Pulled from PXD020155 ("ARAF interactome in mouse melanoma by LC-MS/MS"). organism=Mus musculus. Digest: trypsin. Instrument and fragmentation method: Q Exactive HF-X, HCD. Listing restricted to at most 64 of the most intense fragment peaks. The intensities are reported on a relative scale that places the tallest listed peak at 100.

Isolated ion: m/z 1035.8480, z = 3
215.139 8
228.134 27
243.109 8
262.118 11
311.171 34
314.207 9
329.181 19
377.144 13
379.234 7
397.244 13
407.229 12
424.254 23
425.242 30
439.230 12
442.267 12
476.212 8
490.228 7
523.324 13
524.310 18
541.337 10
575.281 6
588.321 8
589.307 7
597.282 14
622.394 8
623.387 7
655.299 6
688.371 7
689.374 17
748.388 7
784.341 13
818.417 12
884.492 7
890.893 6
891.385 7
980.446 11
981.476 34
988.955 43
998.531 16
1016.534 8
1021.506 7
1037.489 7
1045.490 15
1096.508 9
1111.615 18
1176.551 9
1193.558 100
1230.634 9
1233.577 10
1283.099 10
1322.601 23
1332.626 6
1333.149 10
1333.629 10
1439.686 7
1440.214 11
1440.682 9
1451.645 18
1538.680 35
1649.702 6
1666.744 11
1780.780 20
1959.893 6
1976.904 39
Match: QVTIVVNFDLPVNQSEEPDYETYLHR (confidence 99%)
Modifications: none
Elemental formula: C139H209N35O46
Intensity explained: 84%
Backbone bonds with an ion: 19 of 25
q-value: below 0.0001
Protein: ATP-dependent RNA helicase DDX25 (Ddx25, Q9QY15)
Residues: 407-432
Organism: Mus musculus
Neutral mass: 3104.522 Da
Residues the ladder does not order: Q1-V2, F8-D9, P11-V12, Y23-R26
Fragment assignments:
mz,ion
588.321,y(4)
689.374,y(5)
818.417,y(6)
981.476,y(7)
1096.508,y(8)
1193.558,y(9)
597.282,y(9)++
1322.601,y(10)
1451.645,y(11)
1538.680,y(12)
1666.744,y(13)
1780.780,y(14)
890.893,y(14)++
1976.904,y(16)
988.955,y(16)++
1045.490,y(17)++
1176.551,y(19)++
1233.577,y(20)++
1283.099,y(21)++
1332.626,y(22)++
1439.686,y(24)++
228.134,b(2)
329.181,b(3)
442.267,b(4)
541.337,b(5)
1016.534,b(9)
1649.702,y(13)-NH3
1959.893,y(16)-NH3
980.446,y(16)-NH3++
311.171,b(3)-H2O
424.254,b(4)-H2O
425.242,b(4)-NH3
523.324,b(5)-H2O
524.310,b(5)-NH3
622.394,b(6)-H2O
884.492,b(8)-NH3
998.531,b(9)-H2O
1111.615,b(10)-H2O
215.139,internal-TI
243.109,internal-NQ
262.118,internal-NF
314.207,internal-VTI
377.144,internal-NFD
439.230,internal-PVNQ
476.212,internal-VNFD
490.228,internal-NFDL